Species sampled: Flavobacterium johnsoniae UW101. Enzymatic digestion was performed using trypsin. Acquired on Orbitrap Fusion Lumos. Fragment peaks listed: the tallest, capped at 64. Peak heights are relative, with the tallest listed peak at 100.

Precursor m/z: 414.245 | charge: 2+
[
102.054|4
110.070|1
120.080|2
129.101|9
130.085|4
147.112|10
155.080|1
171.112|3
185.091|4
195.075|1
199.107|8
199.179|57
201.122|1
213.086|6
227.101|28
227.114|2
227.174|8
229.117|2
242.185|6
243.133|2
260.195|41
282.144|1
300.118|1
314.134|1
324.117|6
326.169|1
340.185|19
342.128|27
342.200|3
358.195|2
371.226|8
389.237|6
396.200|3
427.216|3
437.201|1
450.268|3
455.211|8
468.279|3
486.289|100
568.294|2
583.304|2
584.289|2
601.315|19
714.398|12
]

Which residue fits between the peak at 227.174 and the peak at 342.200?
Spacing 115.026 -> aspartate (D), residue mass 115.027.

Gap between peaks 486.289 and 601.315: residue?
Observed 115.026, residue mass 115.027, matched to aspartate (D).

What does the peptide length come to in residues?
It has 7 residues.

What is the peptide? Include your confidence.
LLDPELK
Est. probability: 0.99

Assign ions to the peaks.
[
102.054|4 immonium E
110.070|1 ?
120.080|2 ?
129.101|9 y1-H2O
130.085|4 y1-NH3
147.112|10 y1
155.080|1 ?
171.112|3 ?
185.091|4 internal DP-CO
195.075|1 ?
199.107|8 internal PE-CO
199.179|57 a2
201.122|1 internal LD-CO
213.086|6 internal DP
227.101|28 internal PE
227.114|2 ?
227.174|8 b2
229.117|2 internal LD
242.185|6 y2-H2O
243.133|2 internal EL
260.195|41 y2
282.144|1 ?
300.118|1 ?
314.134|1 ?
324.117|6 internal DPE-H2O
326.169|1 internal LDP
340.185|19 internal PEL
342.128|27 internal DPE
342.200|3 b3
358.195|2 ?
371.226|8 y3-H2O
389.237|6 y3
396.200|3 ?
427.216|3 ?
437.201|1 ?
450.268|3 ?
455.211|8 internal LDPE
468.279|3 y4-H2O
486.289|100 y4
568.294|2 b5
583.304|2 y5-H2O
584.289|2 y5-NH3
601.315|19 y5
714.398|12 y6
]

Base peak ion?
The ion at m/z 486.289 is y4, corresponding to the last 4 residues (PELK), charge 1+.

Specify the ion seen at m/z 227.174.
The peak at m/z 227.174 belongs to b2, i.e. the first 2 residues (LL), charge 1+.